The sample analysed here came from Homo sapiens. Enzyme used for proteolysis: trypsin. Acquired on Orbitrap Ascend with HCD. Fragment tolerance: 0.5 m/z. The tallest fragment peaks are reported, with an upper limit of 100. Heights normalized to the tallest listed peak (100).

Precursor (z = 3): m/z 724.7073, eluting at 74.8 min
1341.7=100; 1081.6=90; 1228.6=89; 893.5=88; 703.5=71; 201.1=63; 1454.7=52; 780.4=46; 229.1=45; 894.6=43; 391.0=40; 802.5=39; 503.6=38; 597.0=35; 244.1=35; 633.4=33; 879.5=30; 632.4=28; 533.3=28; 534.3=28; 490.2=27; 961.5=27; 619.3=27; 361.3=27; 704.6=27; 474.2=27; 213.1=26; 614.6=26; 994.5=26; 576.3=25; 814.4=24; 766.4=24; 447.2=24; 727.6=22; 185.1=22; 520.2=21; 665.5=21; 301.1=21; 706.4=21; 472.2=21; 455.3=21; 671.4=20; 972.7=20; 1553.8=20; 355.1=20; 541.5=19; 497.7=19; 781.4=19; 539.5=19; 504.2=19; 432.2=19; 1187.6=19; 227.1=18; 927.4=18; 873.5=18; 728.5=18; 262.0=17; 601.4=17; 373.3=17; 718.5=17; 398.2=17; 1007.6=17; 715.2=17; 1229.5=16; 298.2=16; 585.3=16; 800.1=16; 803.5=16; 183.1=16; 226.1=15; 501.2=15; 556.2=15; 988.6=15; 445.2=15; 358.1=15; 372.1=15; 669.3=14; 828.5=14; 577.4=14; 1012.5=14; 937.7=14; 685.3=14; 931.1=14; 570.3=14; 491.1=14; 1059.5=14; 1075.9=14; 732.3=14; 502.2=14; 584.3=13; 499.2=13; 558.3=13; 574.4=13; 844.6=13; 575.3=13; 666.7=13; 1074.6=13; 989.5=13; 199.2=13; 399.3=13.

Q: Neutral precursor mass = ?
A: That works out to 2171.100 Da: (m/z − 1.00728) × 3.

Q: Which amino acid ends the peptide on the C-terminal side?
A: Lysine, symbol K.

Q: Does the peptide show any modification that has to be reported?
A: Yes. The peptide carries the following: a heavy SILAC label on K18.

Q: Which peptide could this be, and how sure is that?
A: VEENFVILFSDLTMHELK[+8.0142]
How sure: 99%
Other contenders: none found

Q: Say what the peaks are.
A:
y3^2 199.2
a2 201.1
b2 229.1
b3 358.1
b4 472.2
y4 534.3
y9^2 541.5
b5 619.3
y5 665.5
y11^2 671.4
y6 766.4
y7 879.5
y16^2 972.7
y8 994.5
y9 1081.6
y10 1228.6
y10 13C 1229.5
y11 1341.7
y12 1454.7
y13 1553.8

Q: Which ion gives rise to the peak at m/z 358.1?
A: m/z: 358.1 | Ion: b3 | Description: the first 3 residues (VEE), charge 1+

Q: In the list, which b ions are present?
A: b2, b3, b4 and b5.